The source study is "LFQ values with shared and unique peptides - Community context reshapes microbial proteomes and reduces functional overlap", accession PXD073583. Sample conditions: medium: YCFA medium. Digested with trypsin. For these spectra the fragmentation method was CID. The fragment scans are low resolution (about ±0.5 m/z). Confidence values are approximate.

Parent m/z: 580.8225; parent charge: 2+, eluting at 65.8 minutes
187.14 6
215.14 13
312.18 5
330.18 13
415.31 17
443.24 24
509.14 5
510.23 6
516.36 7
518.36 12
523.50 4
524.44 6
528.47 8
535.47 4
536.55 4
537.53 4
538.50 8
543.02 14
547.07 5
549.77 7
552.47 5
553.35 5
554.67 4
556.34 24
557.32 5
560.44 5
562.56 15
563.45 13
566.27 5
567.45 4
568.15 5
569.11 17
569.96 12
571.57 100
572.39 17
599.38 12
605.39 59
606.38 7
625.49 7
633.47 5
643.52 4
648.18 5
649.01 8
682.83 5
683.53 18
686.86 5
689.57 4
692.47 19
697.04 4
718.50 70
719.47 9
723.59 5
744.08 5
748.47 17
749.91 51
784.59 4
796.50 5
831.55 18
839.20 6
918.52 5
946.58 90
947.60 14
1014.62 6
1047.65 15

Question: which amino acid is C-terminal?
K (lysine).

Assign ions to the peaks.
m/z 518.36: y4
m/z 605.39: y5 +S
m/z 718.50: y6 +L
m/z 831.55: y7 +I
m/z 946.58: y8 +D
m/z 1047.65: y9 +T
m/z 524.44: y9++
m/z 215.14: b2 +IT
m/z 330.18: b3 +D
m/z 443.24: b4 +I
m/z 556.34: b5 +L
m/z 643.52: b6 +S
m/z 1014.62: b9 +ELE
m/z 312.18: b3-H2O
m/z 538.50: b5-H2O
m/z 625.49: b6-H2O
m/z 187.14: a2
m/z 415.31: a4
m/z 571.57: parent-H2O++
m/z 557.32: b5 isotope
m/z 606.38: y5 isotope
m/z 719.47: y6 isotope
m/z 947.60: y8 isotope

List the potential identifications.
ITDILSELEK
How sure: very high
Alternatives: -

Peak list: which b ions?
b2, b3, b4, b5, b6 and b9.